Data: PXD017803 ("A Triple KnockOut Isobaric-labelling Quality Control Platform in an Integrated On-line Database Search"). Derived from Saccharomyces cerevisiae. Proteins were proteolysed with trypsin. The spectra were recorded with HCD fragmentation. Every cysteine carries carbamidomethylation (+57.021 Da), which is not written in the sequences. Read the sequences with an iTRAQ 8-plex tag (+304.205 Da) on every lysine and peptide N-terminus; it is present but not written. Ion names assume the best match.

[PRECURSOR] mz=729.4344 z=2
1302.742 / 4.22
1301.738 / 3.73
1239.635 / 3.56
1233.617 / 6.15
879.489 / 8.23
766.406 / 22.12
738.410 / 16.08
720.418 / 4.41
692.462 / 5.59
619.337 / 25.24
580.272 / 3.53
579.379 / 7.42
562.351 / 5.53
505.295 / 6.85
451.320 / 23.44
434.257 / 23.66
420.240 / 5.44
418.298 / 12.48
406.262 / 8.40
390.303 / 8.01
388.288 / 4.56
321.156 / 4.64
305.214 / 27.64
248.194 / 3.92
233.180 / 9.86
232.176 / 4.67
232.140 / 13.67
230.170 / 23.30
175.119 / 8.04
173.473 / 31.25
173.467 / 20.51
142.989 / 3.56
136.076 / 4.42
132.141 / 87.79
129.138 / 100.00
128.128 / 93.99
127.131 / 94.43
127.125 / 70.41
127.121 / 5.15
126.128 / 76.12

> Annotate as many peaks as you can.
* 305.214 = tag ion
* 619.337 = b3
* 434.257 = b1
* 451.320 = y1
* 766.406 = b4
* 738.410 = a4
* 406.262 = a1
* 879.489 = b5
* 579.379 = y2
* 505.295 = b2
* 692.462 = y3
* 562.351 = y2-NH3

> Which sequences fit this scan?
{"EANFLQK": "99%"}

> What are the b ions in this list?
b1, b2, b3, b4 and b5.

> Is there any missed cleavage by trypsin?
None were missed.

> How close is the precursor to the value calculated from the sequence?
The calculated m/z is 729.4322, so the error is +3.0 ppm.

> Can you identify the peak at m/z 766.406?
The m/z 766.406 peak is b4, meaning the first 4 residues (EANF), charge 1+.